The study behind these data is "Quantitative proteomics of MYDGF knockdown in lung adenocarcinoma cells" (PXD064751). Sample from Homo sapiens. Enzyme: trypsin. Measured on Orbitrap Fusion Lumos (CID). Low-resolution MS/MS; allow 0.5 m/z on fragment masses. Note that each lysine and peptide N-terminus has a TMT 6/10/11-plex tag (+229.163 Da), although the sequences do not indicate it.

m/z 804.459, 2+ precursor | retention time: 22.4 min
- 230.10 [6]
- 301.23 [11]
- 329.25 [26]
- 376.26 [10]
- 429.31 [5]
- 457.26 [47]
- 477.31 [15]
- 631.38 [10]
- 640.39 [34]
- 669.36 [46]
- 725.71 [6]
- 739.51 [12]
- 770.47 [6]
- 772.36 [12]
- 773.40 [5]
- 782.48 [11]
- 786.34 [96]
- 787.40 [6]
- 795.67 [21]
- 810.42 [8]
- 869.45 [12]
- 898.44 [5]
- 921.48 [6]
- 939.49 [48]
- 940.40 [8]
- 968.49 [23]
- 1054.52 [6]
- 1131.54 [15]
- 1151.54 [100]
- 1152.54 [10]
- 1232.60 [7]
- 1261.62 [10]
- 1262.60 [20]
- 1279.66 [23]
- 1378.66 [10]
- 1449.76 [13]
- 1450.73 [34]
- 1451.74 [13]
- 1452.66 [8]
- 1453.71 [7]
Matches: {"VQPN[Deamidated]EAVYTK": "99%"}
Mods: deamidation on N4 | Theoretical neutral mass: 1606.8972 Da | Matched intensity: 70% | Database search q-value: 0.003 | Protein match: Glucose-6-phosphate 1-dehydrogenase (G6PD, P11413) | Location: 394-403 | Organism: Homo sapiens | Neutral mass: 1606.903 Da
Identified fragments: a1 = 301.23 | b1 = 329.25 | y1 = 376.26 | a2 = 429.31 | b2 = 457.26 | y2 = 477.31 | y9-H2O²⁺ = 631.38 | y3 = 640.39 | b4 = 669.36 | y4 = 739.51 | a5 = 770.47 | precursor-H2O²⁺ = 795.67 | y5 = 810.42 | b6 = 869.45 | y6-H2O = 921.48 | y6 = 939.49 | y6+i = 940.40 | b7 = 968.49 | y7 = 1054.52 | b8 = 1131.54 | y8 = 1151.54 | y8+i = 1152.54 | b9 = 1232.60 | y9-H2O = 1261.62 | y9-NH3 = 1262.60 | y9 = 1279.66